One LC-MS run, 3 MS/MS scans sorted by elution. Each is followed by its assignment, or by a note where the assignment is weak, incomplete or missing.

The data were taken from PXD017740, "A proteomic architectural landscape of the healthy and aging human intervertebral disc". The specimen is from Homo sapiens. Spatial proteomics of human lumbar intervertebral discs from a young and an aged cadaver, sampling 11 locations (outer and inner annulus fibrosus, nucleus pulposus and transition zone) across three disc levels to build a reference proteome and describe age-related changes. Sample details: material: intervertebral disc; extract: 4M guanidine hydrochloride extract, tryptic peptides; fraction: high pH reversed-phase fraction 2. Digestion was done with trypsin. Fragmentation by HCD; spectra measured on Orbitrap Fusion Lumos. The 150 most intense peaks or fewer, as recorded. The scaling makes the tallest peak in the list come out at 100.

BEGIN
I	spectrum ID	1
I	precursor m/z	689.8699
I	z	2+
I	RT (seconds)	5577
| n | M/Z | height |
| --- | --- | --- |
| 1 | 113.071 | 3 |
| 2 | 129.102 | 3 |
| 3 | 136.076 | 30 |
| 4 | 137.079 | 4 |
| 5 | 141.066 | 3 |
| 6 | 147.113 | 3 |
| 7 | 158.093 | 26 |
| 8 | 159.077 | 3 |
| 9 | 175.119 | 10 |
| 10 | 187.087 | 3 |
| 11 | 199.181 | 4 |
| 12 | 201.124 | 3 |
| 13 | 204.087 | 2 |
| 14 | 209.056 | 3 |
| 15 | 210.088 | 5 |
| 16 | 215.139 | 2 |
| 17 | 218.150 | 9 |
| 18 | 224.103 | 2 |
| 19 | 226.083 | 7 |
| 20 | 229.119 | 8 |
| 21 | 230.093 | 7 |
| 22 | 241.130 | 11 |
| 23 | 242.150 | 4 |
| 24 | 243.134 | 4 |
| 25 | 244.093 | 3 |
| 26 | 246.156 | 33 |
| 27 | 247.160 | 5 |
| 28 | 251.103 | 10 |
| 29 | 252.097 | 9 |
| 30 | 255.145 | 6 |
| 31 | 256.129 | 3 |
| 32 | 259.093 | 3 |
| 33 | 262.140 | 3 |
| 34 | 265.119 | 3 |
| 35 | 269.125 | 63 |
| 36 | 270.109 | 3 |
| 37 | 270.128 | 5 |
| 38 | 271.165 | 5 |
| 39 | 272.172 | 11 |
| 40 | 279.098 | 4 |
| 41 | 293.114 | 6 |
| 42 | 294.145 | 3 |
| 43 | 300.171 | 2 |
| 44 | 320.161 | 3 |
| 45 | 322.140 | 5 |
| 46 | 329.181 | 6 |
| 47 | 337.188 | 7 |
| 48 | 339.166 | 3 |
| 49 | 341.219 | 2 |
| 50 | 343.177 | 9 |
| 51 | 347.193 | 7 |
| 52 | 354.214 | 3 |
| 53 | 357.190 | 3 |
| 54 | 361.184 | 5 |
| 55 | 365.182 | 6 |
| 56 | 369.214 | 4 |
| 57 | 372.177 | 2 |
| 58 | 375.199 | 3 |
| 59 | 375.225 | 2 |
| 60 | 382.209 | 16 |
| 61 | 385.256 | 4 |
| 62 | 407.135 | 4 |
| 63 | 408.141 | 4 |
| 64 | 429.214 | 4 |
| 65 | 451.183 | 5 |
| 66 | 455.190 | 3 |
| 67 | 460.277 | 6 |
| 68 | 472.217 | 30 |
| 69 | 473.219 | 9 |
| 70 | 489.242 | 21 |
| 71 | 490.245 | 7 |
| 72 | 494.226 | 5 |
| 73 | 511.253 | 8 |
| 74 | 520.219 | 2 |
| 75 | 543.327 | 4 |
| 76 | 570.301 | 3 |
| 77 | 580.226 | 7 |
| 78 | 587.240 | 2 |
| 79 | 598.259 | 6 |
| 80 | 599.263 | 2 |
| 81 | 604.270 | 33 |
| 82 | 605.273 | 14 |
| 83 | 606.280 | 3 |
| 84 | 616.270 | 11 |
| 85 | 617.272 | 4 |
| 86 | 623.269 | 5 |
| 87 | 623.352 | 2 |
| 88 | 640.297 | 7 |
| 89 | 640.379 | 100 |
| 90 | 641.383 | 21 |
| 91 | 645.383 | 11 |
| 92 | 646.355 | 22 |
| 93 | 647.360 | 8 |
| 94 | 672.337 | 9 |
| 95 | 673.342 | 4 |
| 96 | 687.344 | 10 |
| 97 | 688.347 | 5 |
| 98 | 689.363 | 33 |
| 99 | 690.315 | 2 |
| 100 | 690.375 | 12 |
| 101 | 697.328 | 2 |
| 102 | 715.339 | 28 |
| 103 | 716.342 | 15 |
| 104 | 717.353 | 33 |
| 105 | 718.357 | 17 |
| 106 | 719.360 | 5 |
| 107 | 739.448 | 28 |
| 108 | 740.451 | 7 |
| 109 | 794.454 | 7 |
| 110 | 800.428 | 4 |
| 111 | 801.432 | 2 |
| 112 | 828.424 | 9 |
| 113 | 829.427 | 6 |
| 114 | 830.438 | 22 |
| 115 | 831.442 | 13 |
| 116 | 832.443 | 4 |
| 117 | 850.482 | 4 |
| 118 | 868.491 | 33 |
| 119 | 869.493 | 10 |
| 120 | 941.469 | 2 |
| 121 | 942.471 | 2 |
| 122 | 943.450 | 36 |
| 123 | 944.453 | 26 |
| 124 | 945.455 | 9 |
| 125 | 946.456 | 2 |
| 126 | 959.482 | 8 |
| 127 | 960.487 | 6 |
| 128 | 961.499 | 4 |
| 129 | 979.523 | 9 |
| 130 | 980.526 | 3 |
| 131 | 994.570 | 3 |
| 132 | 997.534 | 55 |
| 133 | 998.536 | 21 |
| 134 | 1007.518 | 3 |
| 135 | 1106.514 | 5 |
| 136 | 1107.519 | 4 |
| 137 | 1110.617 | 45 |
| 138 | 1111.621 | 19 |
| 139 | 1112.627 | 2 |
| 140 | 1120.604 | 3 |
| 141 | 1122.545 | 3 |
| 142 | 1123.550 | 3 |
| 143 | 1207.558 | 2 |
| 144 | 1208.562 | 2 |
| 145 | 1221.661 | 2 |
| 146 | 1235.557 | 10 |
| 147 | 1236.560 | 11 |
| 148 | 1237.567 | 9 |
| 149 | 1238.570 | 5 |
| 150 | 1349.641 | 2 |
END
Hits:
1) [+26.0157]-NQLEEVPSALPR - leaning
Peak annotations: 113.071 -> a1, 141.066 -> b1, 158.093 -> y1-17, 159.077 -> SA internal, 175.119 -> y1, 201.124 -> EV-28 internal, 215.139 -> LE-28 internal, 229.119 -> EV internal, 241.130 -> a2, 242.150 -> QL internal, 243.134 -> LE internal, 252.097 -> b2-17, 255.145 -> y2-17, 256.129 -> PSA internal, 259.093 -> EE internal, 269.125 -> b2, 270.128 -> b2 isotope, 272.172 -> y2, 354.214 -> a3, 365.182 -> b3-17, 369.214 -> PSAL internal, 372.177 -> LEE internal, 382.209 -> b3, 385.256 -> y3, 494.226 -> b4-17, 511.253 -> b4, 543.327 -> y5, 623.269 -> b5-17, 623.352 -> y6-17, 640.297 -> b5, 640.379 -> y6, 641.383 -> y6 isotope, 739.448 -> y7, 740.451 -> y7 isotope, 850.482 -> y8-18, 868.491 -> y8, 869.493 -> y8 isotope, 979.523 -> y9-18, 980.526 -> y9-18 isotope, 997.534 -> y9, 998.536 -> y9 isotope, 1110.617 -> y10, 1111.621 -> y10 isotope, 1112.627 -> y10 2nd isotope, 1221.661 -> y11-17

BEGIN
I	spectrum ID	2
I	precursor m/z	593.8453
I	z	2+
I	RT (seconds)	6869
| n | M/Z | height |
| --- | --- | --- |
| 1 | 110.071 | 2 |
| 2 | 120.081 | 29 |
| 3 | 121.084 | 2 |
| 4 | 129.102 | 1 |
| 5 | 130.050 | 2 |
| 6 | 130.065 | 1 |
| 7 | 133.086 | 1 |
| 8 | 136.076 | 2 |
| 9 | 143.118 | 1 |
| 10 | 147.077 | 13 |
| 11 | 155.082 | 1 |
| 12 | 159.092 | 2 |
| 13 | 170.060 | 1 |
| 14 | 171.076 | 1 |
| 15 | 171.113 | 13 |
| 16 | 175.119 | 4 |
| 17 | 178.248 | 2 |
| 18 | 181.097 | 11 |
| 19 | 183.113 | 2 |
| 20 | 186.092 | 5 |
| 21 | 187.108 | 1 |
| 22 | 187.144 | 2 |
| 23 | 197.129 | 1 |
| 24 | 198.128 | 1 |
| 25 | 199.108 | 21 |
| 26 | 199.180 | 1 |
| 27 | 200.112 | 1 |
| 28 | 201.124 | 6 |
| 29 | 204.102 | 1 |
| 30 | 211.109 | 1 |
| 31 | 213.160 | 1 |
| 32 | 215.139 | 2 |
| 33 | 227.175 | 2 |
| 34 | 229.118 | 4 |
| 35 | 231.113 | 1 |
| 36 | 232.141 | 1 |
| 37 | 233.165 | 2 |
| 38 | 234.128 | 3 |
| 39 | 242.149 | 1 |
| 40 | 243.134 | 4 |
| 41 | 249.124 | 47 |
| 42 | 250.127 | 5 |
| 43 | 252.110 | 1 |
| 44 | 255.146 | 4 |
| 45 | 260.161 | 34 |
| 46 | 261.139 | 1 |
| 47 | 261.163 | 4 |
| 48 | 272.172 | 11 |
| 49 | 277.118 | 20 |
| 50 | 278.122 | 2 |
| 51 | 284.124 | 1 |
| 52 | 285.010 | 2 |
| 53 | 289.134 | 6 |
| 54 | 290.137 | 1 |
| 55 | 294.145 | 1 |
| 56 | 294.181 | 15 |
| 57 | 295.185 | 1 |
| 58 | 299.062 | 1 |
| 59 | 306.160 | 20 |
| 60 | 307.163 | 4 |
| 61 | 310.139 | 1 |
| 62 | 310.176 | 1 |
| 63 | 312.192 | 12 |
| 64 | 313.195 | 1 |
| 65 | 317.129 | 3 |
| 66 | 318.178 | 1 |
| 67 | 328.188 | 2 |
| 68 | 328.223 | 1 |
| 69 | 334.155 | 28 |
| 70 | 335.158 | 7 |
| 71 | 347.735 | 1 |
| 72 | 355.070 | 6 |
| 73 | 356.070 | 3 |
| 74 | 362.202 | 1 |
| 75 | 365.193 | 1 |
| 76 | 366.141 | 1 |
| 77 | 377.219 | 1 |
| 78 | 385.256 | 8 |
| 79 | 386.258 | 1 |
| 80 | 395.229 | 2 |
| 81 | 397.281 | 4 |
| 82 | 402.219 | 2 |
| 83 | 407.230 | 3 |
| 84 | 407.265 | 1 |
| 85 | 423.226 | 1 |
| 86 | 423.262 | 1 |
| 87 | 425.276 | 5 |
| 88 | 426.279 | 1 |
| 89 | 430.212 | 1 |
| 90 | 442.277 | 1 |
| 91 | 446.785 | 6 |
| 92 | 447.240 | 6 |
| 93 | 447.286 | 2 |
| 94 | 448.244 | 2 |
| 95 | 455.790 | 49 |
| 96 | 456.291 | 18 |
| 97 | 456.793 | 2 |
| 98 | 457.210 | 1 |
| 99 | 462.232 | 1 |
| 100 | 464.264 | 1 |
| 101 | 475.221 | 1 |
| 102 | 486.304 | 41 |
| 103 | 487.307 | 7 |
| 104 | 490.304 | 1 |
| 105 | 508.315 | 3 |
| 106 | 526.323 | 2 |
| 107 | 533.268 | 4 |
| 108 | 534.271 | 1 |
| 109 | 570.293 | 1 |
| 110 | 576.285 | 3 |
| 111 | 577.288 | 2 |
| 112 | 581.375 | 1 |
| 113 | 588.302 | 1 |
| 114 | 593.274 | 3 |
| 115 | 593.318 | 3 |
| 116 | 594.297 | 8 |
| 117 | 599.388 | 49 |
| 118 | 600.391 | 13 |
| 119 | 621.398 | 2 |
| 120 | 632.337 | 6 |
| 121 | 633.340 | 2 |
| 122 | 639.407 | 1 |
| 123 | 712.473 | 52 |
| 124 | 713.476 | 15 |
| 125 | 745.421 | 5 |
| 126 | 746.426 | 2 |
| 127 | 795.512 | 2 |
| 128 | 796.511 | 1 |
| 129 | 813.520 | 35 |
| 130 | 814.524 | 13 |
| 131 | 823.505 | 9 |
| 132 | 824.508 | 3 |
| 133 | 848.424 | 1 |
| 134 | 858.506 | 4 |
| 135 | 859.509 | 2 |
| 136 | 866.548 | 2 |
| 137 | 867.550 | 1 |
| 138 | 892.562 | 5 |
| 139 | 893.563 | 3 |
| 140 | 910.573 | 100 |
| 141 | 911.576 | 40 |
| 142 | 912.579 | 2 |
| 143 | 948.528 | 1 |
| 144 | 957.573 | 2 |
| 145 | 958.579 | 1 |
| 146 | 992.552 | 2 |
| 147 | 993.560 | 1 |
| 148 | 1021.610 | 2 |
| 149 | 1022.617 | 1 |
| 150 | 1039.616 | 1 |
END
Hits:
1) FQ[+0.9840]PTLLTLPR - confident
Calculated monoisotopic mass: 1185.6758 Da
Cleavages seen: 9 of 9
Protein match: Plasma protease C1 inhibitor (SERPING1, P05155)
Residues: 391-400
Organism: Homo sapiens
Order taken from the database: none
Peak annotations: 120.081 -> imm(F), 121.084 -> imm(F) isotope, 171.113 -> PT-28 internal, 175.119 -> y1, 181.097 -> PT-18 internal, 187.144 -> TL-28 internal, 197.129 -> TL-18 internal, 199.108 -> PT internal, 199.180 -> LL-28 internal, 200.112 -> PT internal isotope, 215.139 -> TL internal, 227.175 -> LL internal, 249.124 -> a2, 250.127 -> a2 isotope, 255.146 -> y2-17, 272.172 -> y2, 277.118 -> b2, 278.122 -> b2 isotope, 294.181 -> PTL-18 internal, 295.185 -> PTL-18 internal isotope, 312.192 -> PTL internal, 313.195 -> PTL internal isotope, 328.223 -> TLL internal, 347.735 -> y6-18^2+, 385.256 -> y3, 386.258 -> y3 isotope, 407.265 -> y7^2+, 425.276 -> PTLL internal, 426.279 -> PTLL internal isotope, 446.785 -> y8-18^2+, 447.286 -> y8-18^2+ isotope, 455.790 -> y8^2+, 456.291 -> y8^2+ isotope, 456.793 -> y8^2+ 2nd isotope, 457.210 -> b4-18, 475.221 -> b4, 486.304 -> y4, 487.307 -> y4 isotope, 526.323 -> PTLLT internal, 570.293 -> b5-18, 581.375 -> y5-18, 588.302 -> b5, 599.388 -> y5, 600.391 -> y5 isotope, 639.407 -> PTLLTL internal, 712.473 -> y6, 713.476 -> y6 isotope, 795.512 -> y7-18, 796.511 -> y7-18 isotope, 813.520 -> y7, 814.524 -> y7 isotope, 892.562 -> y8-18, 893.563 -> y8-18 isotope, 910.573 -> y8, 911.576 -> y8 isotope, 912.579 -> y8 2nd isotope, 1021.610 -> y9-18, 1022.617 -> y9-18 isotope, 1039.616 -> y9

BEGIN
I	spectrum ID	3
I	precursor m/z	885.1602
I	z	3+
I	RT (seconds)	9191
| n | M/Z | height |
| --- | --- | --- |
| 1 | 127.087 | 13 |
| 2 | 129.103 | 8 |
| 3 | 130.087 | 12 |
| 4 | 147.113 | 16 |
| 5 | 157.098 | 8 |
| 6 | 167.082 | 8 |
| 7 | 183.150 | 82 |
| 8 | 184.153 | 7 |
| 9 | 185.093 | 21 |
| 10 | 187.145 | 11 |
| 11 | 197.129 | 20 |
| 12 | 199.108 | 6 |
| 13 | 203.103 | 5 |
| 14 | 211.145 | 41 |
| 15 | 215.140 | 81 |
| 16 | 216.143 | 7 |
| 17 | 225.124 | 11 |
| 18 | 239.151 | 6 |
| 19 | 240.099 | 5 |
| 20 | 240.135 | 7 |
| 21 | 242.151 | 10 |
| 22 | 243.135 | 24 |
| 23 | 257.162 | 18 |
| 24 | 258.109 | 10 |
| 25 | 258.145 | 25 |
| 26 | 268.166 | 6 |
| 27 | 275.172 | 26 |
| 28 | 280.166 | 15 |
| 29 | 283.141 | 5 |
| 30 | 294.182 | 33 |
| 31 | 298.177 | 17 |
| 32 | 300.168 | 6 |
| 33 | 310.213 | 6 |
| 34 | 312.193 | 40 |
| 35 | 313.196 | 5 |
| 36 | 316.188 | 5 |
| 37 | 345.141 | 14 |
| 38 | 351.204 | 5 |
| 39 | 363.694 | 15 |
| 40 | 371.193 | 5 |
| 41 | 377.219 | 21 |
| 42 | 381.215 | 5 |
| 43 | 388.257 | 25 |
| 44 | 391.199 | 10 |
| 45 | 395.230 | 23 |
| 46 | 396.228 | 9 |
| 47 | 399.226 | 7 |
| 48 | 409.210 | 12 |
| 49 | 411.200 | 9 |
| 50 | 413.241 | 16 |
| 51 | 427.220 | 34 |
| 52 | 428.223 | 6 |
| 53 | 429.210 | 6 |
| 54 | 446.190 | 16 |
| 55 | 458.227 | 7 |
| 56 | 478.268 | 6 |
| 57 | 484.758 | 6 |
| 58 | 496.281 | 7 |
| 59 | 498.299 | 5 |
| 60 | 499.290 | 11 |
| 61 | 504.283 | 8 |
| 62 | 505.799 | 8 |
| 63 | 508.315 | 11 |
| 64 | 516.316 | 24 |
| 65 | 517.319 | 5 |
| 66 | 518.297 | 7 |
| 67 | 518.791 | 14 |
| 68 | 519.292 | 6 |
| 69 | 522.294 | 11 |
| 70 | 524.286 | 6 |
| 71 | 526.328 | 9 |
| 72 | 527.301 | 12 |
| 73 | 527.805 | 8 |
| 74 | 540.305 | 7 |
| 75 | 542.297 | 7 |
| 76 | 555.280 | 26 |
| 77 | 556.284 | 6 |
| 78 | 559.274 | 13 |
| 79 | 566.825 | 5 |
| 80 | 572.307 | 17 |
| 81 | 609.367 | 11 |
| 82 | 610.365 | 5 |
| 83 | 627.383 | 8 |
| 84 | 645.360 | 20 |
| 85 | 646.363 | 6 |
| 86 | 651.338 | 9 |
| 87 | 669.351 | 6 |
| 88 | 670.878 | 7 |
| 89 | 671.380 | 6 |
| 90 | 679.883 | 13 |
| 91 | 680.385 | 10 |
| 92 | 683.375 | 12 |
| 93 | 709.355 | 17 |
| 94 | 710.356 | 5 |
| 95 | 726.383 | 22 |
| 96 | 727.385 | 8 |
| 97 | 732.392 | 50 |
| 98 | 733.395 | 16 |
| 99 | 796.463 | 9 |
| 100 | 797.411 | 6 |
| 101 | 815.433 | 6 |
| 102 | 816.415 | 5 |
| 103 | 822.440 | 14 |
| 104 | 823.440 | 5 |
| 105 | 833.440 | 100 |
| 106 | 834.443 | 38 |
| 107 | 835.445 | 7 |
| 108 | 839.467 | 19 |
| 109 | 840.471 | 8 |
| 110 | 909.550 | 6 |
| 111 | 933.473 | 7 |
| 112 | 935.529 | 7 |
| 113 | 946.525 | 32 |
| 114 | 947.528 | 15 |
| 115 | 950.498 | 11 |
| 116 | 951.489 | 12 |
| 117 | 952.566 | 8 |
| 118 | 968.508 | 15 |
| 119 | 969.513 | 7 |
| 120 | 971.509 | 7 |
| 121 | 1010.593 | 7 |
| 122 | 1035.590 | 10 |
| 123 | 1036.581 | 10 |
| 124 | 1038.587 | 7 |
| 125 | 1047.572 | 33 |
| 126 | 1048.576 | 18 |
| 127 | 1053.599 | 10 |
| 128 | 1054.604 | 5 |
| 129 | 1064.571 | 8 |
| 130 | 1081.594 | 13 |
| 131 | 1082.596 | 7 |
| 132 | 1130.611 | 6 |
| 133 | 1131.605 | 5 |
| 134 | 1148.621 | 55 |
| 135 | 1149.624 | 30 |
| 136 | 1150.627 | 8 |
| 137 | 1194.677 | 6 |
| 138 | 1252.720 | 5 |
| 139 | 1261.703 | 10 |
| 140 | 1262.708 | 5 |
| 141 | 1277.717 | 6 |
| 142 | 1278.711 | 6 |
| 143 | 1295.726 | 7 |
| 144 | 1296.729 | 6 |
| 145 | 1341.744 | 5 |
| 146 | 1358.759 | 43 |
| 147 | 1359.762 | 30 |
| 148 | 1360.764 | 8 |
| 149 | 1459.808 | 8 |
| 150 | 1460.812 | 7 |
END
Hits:
1) ELPSLEQK[+43.0058]LLTPITTLTSEQIQK - fairly confident
Calculated monoisotopic mass: 2652.4586 Da
Cleavages seen: 20 of 22
Protein match: Collagen alpha-3(VI) chain (COL6A3, P12111)
Residues: 1396-1418
Organism: Homo sapiens
Order taken from the database: E1-L2, P3-S4
Peak annotations: 129.103 -> y1-18, 130.087 -> y1-17, 147.113 -> y1, 157.098 -> PS-28 internal, 167.082 -> PS-18 internal, 183.150 -> LP-28 internal, 184.153 -> LP-28 internal isotope, 185.093 -> PS internal, 199.108 -> TP internal, 203.103 -> TT internal, 211.145 -> LP internal, 215.140 -> a2, 216.143 -> a2 isotope, 225.124 -> b2-18, 240.099 -> EQ-18 internal, 242.151 -> QI internal, 243.135 -> b2, 257.162 -> y2-18, 258.109 -> EQ internal, 258.145 -> y2-17, 275.172 -> y2, 280.166 -> LPS-18 internal, 298.177 -> LPS internal, 300.168 -> QK[+43.0058] internal, 312.193 -> a3, 313.196 -> a3 isotope, 316.188 -> ITT internal, 345.141 -> SEQ internal, 371.193 -> LEQ internal, 388.257 -> y3, 399.226 -> a4, 409.210 -> b4-18, 411.200 -> EQK[+43.0058]-18 internal, 413.241 -> TPIT internal, 427.220 -> b4, 428.223 -> b4 isotope, 429.210 -> EQK[+43.0058] internal, 446.190 -> TSEQ internal, 458.227 -> SLEQ internal, 484.758 -> b8^2+, 499.290 -> y4-17, 516.316 -> y4, 517.319 -> y4 isotope, 522.294 -> b5-18, 524.286 -> y9^2+, 526.328 -> PITTL internal, 540.305 -> b5, 542.297 -> LEQK[+43.0058] internal, 555.280 -> PSLEQ internal, 556.284 -> PSLEQ internal isotope, 645.360 -> y5, 646.363 -> y5 isotope, 651.338 -> b6-18, 669.351 -> b6, 670.878 -> y12-18^2+, 671.380 -> y12-18^2+ isotope, 679.883 -> y12^2+, 680.385 -> y12^2+ isotope, 726.383 -> PSLEQK[+43.0058] internal, 727.385 -> PSLEQK[+43.0058] internal isotope, 732.392 -> y6, 733.395 -> y6 isotope, 797.411 -> b7, 815.433 -> y7-18, 816.415 -> y7-17, 833.440 -> y7, 834.443 -> y7 isotope, 835.445 -> y7 2nd isotope, 946.525 -> y8, 947.528 -> y8 isotope, 950.498 -> b8-18, 951.489 -> b8-17, 968.508 -> b8, 969.513 -> b8 isotope, 1047.572 -> y9, 1048.576 -> y9 isotope, 1053.599 -> a9, 1054.604 -> a9 isotope, 1064.571 -> b9-17, 1081.594 -> b9, 1082.596 -> b9 isotope, 1130.611 -> y10-18, 1131.605 -> y10-18 isotope, 1148.621 -> y10, 1149.624 -> y10 isotope, 1150.627 -> y10 2nd isotope, 1194.677 -> b10, 1261.703 -> y11, 1262.708 -> y11 isotope, 1277.717 -> b11-18, 1278.711 -> b11-18 isotope, 1295.726 -> b11, 1296.729 -> b11 isotope, 1341.744 -> y12-17, 1358.759 -> y12, 1359.762 -> y12 isotope, 1360.764 -> y12 2nd isotope, 1459.808 -> y13, 1460.812 -> y13 isotope